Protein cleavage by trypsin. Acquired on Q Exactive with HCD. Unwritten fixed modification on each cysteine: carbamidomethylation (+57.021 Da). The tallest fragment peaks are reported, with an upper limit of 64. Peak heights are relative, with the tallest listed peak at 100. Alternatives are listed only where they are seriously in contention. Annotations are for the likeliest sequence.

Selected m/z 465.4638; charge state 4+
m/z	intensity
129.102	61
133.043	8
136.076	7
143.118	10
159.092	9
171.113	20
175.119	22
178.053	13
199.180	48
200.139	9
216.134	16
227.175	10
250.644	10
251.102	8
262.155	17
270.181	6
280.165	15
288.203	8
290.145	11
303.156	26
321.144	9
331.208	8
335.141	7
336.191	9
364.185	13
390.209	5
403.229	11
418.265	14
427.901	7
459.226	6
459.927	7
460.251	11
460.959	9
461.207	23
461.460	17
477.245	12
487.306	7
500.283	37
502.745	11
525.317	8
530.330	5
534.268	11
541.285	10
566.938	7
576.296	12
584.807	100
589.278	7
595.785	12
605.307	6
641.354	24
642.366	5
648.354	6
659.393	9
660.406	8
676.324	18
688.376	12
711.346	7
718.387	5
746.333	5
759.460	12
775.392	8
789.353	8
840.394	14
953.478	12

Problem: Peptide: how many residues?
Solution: Residues: 15.

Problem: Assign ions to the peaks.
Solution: 175.119 y1, 290.145 y2, 403.229 y3, 500.283 y4, 250.644 y4 2+, 789.353 y6, 459.226 y7 2+, 502.745 y8 2+, 595.785 y9 2+, 566.938 y14 3+, 335.141 b6 2+, 133.043 a1, 460.959 prec-H2O 4+, 461.207 prec-NH3 4+, 159.092 imm W, 461.460 prec-NH3 4+ 13C

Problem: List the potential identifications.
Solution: CGKEGHWSKECPIDR
Conf.: 0.99